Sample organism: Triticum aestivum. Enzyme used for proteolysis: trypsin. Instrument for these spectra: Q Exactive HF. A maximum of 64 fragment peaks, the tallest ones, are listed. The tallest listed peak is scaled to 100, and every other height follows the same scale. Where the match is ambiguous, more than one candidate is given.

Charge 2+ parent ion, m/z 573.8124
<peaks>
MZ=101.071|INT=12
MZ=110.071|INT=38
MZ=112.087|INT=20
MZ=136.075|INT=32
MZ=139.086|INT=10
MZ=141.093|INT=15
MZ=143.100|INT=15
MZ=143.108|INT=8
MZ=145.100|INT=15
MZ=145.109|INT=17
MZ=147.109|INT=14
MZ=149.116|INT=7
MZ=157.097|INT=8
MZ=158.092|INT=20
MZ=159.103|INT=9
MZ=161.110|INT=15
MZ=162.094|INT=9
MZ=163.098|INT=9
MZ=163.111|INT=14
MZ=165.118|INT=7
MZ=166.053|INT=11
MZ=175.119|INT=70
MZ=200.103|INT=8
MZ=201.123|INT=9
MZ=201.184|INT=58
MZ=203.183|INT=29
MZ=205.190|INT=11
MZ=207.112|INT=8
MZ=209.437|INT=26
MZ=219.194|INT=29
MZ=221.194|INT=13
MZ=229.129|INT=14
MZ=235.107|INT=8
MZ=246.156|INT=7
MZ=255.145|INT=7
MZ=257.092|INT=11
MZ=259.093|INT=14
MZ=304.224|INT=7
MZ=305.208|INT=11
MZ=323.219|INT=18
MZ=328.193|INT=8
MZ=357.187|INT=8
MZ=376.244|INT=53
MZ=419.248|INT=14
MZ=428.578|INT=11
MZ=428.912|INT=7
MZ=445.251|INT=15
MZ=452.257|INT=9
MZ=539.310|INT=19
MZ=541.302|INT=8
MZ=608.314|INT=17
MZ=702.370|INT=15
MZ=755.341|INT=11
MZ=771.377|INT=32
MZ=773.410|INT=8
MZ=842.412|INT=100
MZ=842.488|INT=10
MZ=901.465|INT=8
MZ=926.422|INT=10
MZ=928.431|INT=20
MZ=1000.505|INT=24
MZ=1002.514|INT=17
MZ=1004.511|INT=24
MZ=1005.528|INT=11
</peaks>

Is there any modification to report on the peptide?
Yes, the peptide is modified: an iTRAQ 8-plex tag on the N-terminus.

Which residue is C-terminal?
R = arginine.

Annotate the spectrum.
- y1, 175.12
- y2, 246.16
- y4, 445.25
- y5, 608.31
- y6, 771.38
- b1, 376.24
- b2, 539.31
- b3, 702.37
- b4, 773.41
- b5, 901.47
- y1-NH3, 158.09
- y2-NH3, 229.13
- y3-NH3, 357.19
- Imm-Q, 101.07
- Imm-R-NH3, 112.09
- Imm-Y, 136.08

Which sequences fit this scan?
(+304.21)-AYYAQAR
Estimated confidence: 99%
Other candidates: none

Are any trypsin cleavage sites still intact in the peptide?
No.

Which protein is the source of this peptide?
J domain-containing protein (CFC21_008570, A0A9R1DGP0), residues 25 to 31; the same sequence is also encoded elsewhere (other genes: 1).